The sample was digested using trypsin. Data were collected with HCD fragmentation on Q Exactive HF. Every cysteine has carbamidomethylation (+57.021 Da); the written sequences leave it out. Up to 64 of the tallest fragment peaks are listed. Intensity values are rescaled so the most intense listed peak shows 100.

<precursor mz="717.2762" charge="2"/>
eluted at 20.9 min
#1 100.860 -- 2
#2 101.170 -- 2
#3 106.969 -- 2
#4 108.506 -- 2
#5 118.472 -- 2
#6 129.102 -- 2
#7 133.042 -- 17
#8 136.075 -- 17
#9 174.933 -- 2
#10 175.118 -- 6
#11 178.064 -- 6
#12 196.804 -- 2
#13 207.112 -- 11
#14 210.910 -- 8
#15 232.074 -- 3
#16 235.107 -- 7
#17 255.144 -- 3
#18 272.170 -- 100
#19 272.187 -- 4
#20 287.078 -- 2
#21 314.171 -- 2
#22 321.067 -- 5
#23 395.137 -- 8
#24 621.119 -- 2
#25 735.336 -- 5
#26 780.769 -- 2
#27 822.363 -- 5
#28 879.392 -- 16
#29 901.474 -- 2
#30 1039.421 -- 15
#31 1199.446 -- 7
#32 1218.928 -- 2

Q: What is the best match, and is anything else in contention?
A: {"YACCGSANYDPR": "highly likely, 90%"}

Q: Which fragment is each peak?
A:
175.118: y(1) +R
272.170: y(2) +P
735.336: y(6)
822.363: y(7) +S
879.392: y(8) +G
1039.421: y(9) +C
1199.446: y(10) +C
235.107: b(2) +YA
395.137: b(3) +C
255.144: y(2)-NH3
207.112: a(2)
232.074: internal-AC
321.067: internal-CC
133.042: Imm-C(cam)
136.075: Imm-Y

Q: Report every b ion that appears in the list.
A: b2 and b3.

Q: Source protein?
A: Galaxin-like (LOC116308923, A0A6P8J5B9, Actinia tenebrosa), residues 69 to 80.